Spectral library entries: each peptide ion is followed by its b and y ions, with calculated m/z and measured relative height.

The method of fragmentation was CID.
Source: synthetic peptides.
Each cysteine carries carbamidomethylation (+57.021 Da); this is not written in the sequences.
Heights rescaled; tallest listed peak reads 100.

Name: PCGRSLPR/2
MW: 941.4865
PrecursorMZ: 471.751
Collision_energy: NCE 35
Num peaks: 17
175.119 23 y1
236.110 1 b4++
258.091 11 b2
272.172 24 y2
314.698 5 y5++
315.112 5 b3
336.168 6 b6++
343.209 27 y6++
384.695 10 b7++
385.256 19 y3
423.224 100 y7++
558.245 12 b5
628.389 7 y5
671.329 30 b6
685.410 5 y6
768.382 18 b7
845.441 5 y7

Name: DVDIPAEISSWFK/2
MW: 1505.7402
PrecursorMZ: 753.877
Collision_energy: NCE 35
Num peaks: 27
215.103 2 b2
294.181 1 y2
330.130 20 b3
384.208 1 y6++
443.214 18 b4
480.261 1 y3
484.248 2 y8++
532.774 3 y9++
540.266 1 b5
567.293 4 y4
589.316 2 y10++
611.304 1 b6
646.830 1 y11++
654.325 5 y5
696.364 1 y12++
740.346 2 b7
767.409 2 y6
853.430 3 b8
896.451 1 y7
940.462 4 b9
967.488 1 y8
1027.494 1 b10
1064.541 100 y9
1177.625 2 y10
1213.573 2 b11
1292.652 4 y11
1360.642 2 b12

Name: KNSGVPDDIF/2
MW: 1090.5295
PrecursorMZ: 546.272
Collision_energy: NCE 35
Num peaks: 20
166.086 7 y1
243.145 1 b2
279.170 2 y2
292.164 1 b6++
330.177 1 b3
387.199 1 b4
394.197 3 y3
407.190 2 b8++
463.733 25 b9++
486.267 100 b5
509.224 2 y4
583.320 1 b6
606.277 95 y5
698.347 1 b7
705.345 1 y6
762.367 1 y7
813.374 9 b8
849.399 1 y8
926.458 41 b9
963.442 1 y9

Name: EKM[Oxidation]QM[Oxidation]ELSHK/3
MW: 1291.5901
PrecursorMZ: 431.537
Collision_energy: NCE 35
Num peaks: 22
147.113 16 y1
186.106 7 y3++
203.094 6 b3++
242.648 17 y4++
258.145 20 b2
267.123 7 b4++
284.172 22 y2
307.169 5 y5++
371.204 100 y3
380.687 58 y6++
405.162 51 b6++
405.180 51 b3
444.716 20 y7++
461.704 31 b7++
484.288 88 y4
505.220 4 b8++
518.234 90 y8++
533.239 27 b4
573.750 59 b9++
613.330 27 y5
760.366 12 y6
809.317 15 b6

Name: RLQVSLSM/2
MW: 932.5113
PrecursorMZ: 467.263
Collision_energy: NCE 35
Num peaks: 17
150.058 18 y1
237.090 53 y2
249.163 1 b4++
270.192 2 b2
292.679 1 b5++
349.221 4 b6++
350.174 8 y3
392.737 44 b7++
398.251 10 b3
437.206 20 y4
497.319 29 b4
536.275 10 y5
584.352 14 b5
664.333 2 y6
697.436 100 b6
777.417 1 y7
784.468 61 b7

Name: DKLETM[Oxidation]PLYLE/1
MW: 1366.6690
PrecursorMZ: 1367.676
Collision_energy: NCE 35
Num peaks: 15
424.208 5 y3
486.256 7 b4
537.292 4 y4
587.304 11 b5
634.345 100 y5
734.339 65 b6
781.380 13 y6
831.392 12 b7
882.428 12 y7
944.476 32 b8
1011.470 14 y8
1107.539 67 b9
1124.554 8 y9
1220.623 51 b10
1252.649 10 y10

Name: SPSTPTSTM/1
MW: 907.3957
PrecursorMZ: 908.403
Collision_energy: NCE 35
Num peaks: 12
272.124 1 b3
338.138 1 y3
373.172 3 b4
439.186 1 y4
470.225 2 b5
536.238 100 y5
571.272 8 b6
637.286 16 y6
658.304 5 b7
724.318 5 y7
759.352 20 b8
821.371 3 y8

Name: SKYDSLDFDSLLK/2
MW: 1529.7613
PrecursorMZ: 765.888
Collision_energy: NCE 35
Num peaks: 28
216.134 4 b2
260.197 4 y2
373.281 2 y3
379.198 15 b3
419.221 1 y7++
460.313 32 y4
475.763 1 y8++
494.225 30 b4
519.279 1 y9++
536.235 1 b9++
575.340 11 y5
581.257 5 b5
636.293 3 b11++
658.324 2 y11++
694.341 19 b6
722.372 63 y12++
722.408 63 y6
809.368 29 b7
837.435 48 y7
950.519 28 y8
956.436 6 b8
1037.551 58 y9
1071.463 34 b9
1152.578 69 y10
1158.495 4 b10
1271.579 13 b11
1315.642 100 y11
1384.663 20 b12